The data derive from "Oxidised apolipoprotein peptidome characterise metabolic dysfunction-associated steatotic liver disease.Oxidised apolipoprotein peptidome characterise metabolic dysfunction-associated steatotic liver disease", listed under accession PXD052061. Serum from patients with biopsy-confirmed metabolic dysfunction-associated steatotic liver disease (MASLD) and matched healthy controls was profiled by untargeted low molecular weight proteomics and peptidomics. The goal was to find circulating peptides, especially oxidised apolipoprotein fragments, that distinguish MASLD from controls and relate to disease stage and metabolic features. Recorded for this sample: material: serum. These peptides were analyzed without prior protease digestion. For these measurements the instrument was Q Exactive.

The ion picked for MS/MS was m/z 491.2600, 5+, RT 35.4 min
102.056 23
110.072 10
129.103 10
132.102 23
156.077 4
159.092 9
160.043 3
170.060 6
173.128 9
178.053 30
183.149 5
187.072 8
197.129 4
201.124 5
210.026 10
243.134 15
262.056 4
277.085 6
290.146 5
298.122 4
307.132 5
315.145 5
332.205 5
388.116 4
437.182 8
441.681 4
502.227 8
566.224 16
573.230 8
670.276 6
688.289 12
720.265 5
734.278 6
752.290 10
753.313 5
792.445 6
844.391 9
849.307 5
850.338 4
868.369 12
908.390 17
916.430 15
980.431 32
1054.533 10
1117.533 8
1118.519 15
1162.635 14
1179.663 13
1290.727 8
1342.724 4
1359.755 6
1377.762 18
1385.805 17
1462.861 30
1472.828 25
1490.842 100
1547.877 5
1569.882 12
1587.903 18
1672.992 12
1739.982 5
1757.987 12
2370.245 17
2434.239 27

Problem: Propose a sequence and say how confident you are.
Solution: RQKLHELQEKLSPLGEEM[+15.9949]RD
Probability: 0.99

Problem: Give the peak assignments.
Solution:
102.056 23 immonium E
110.072 10 immonium H
129.103 10 ?
132.102 23 ?
156.077 4 ?
159.092 9 ?
160.043 3 ?
170.060 6 ?
173.128 9 ?
178.053 30 ?
183.149 5 ?
187.072 8 ?
197.129 4 ?
201.124 5 ?
210.026 10 ?
243.134 15 ?
262.056 4 ?
277.085 6 ?
290.146 5 y2
298.122 4 ?
307.132 5 ?
315.145 5 ?
332.205 5 b5(2+)
388.116 4 ?
437.182 8 y3
441.681 4 ?
502.227 8 y4-CH4SO
566.224 16 y4
573.230 8 ?
670.276 6 ?
688.289 12 y6-CH4SO
720.265 5 ?
734.278 6 y6-H2O
752.290 10 y6
753.313 5 ?
792.445 6 b6
844.391 9 ?
849.307 5 ?
850.338 4 ?
868.369 12 ?
908.390 17 ?
916.430 15 ?
980.431 32 ?
1054.533 10 ?
1117.533 8 ?
1118.519 15 ?
1162.635 14 b9
1179.663 13 ?
1290.727 8 b10
1342.724 4 ?
1359.755 6 ?
1377.762 18 ?
1385.805 17 b11-H2O
1462.861 30 ?
1472.828 25 b12-H2O
1490.842 100 b12
1547.877 5 ?
1569.882 12 b13-H2O
1587.903 18 b13
1672.992 12 ?
1739.982 5 b15-H2O
1757.987 12 b15
2370.245 17 ?
2434.239 27 ?

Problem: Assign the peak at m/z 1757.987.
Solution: m/z 1757.987 is labelled b15, which refers to the first 15 residues (RQKLHELQEKLSPLG), charge 1+.